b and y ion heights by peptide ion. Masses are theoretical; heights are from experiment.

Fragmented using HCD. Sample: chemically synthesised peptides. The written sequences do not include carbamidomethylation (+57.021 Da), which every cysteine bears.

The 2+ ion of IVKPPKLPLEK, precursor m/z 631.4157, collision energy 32
147.113 | 21 <y1>;
213.160 | 11 <b2>;
276.155 | 6 <y2>;
412.766 | 4 <y7++>;
437.300 | 2 <b8++>;
438.307 | 3 <b4>;
461.292 | 42 <y8++>;
486.292 | 24 <y4>;
525.340 | 28 <y9++>;
599.376 | 9 <y5>;
727.471 | 3 <y6>;
824.524 | 21 <y7>;
921.577 | 100 <y8>;
1049.672 | 10 <y9>

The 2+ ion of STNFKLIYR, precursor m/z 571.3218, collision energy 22
175.119 | 16 <y1>;
189.087 | 15 <b2>;
303.130 | 18 <b3>;
338.182 | 20 <y2>;
450.198 | 25 <b4>;
451.266 | 28 <y3>;
477.282 | 100 <y7++>;
527.806 | 24 <y8++>;
564.350 | 79 <y4>;
578.293 | 8 <b5>;
691.377 | 17 <b6>;
692.445 | 54 <y5>;
804.461 | 11 <b7>;
839.514 | 36 <y6>;
953.557 | 28 <y7>;
967.525 | 7 <b8>

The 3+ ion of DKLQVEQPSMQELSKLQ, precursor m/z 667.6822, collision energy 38
147.076 | 100 <y1>;
244.129 | 33 <b2>;
260.160 | 24 <y2>;
388.255 | 17 <y3>;
475.287 | 22 <y4>;
485.272 | 9 <b4>;
584.340 | 9 <b5>;
588.372 | 9 <y5>;
713.383 | 13 <b6>;
717.414 | 15 <y6>;
841.441 | 19 <b7>

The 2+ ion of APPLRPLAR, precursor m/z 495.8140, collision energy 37
169.097 | 53 <b2>;
175.119 | 91 <y1>;
246.156 | 4 <y2>;
266.150 | 10 <b3>;
306.701 | 3 <y5++>;
363.243 | 3 <y6++>;
373.240 | 4 <b7++>;
379.234 | 3 <b4>;
408.758 | 2 <b8++>;
411.769 | 35 <y7++>;
456.293 | 59 <y4>;
460.295 | 100 <y8++>;
535.335 | 17 <b5>;
612.394 | 4 <y5>;
632.388 | 5 <b6>;
725.478 | 8 <y6>;
745.472 | 11 <b7>;
816.509 | 24 <b8>;
822.531 | 40 <y7>